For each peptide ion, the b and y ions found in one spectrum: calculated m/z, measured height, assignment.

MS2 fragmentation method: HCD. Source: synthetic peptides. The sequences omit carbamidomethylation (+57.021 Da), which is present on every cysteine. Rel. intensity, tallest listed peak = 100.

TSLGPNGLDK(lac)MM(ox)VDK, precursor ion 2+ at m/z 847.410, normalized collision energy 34
147.1128|56 = y1
189.0870|73 = b2
262.1397|78 = y2
302.1711|8 = b3
359.1925|13 = b4
361.2082|39 = y3
508.2436|60 = y4
570.2882|7 = b6
627.3097|9 = b7
639.2841|49 = y5
668.3178|50 = y11++
696.8285|43 = y12++
839.4001|59 = y6
855.4207|13 = b9
954.4271|100 = y7
1067.5111|42 = y8
1124.5326|89 = y9
1238.5756|46 = y10
1335.6283|49 = y11
1392.6498|55 = y12

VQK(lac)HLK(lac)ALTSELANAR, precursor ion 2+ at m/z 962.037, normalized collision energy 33
175.1190|37 = y1
228.1343|11 = b2
246.1561|4 = y2
360.1990|4 = y3
428.2504|31 = b3
431.2361|9 = y4
544.3202|13 = y5
565.3093|33 = b4
673.3628|5 = y6
678.3933|21 = b5
748.4150|32 = y13++
760.3948|15 = y7
848.4730|24 = y14++
861.4424|35 = y8
878.5094|21 = b6
949.5466|15 = b7
974.5266|41 = y9
1045.5636|77 = y10
1062.6306|6 = b8
1245.6797|100 = y11
1358.7638|72 = y12
1495.8228|35 = y13
1695.9388|9 = y14

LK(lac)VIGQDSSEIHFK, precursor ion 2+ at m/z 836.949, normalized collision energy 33
147.1128|5 = y1
294.1812|8 = y2
314.2074|100 = b2
413.2758|51 = b3
431.2401|27 = y3
526.3599|3 = b4
544.3242|10 = y4
574.2725|1 = y10++
630.8146|2 = y11++
673.3668|3 = y5
680.3488|2 = y12++
760.3988|5 = y6
780.4069|2 = y13++
847.4308|13 = y7
962.4578|13 = y8
1090.5164|6 = y9
1147.5378|57 = y10
1260.6219|50 = y11
1359.6903|39 = y12